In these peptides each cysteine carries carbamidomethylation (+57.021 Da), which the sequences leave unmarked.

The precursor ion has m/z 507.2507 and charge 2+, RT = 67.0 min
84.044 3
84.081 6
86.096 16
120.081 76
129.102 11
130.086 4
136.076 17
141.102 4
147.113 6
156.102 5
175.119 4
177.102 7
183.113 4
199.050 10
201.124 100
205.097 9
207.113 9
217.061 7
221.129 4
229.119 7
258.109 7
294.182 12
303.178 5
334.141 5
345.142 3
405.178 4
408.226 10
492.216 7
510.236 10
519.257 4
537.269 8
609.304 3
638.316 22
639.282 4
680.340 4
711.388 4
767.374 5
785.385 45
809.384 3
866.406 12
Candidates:
- DIFTENFK (confidence 99%)
Modified residues: none | Molecular formula: C47H68N10O15 | Precursor error: +0.3 ppm | Intensity explained: 70% | Bonds covered: 6 of 7 | Protein: RRM domain-containing protein (KIW84_023984, A0A9D4YED9) | Residues: 202-209 | Precursor neutral mass: 1012.487 Da
Annotated peaks: 147.113 -> y1 +K; 294.182 -> y2 +F; 408.226 -> y3 +N; 537.269 -> y4 +E; 638.316 -> y5 +T; 785.385 -> y6 +F; 229.119 -> b2 +DI; 129.102 -> y1-H2O; 130.086 -> y1-NH3; 519.257 -> y4-H2O; 767.374 -> y6-H2O; 201.124 -> a2; 345.142 -> int TEN; 84.044 -> Imm-E-H2O; 84.081 -> Imm-K-NH3; 86.096 -> Imm-L/I; 120.081 -> Imm-F

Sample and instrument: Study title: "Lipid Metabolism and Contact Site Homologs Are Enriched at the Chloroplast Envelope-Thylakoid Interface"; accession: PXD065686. The sample comes from Lathyrus oleraceus. Experimental condition: material: chloroplast membrane fraction; extract: sucrose gradient membrane fraction, in-gel tryptic digest. For digestion, trypsin was used. The instrument used was Orbitrap Eclipse.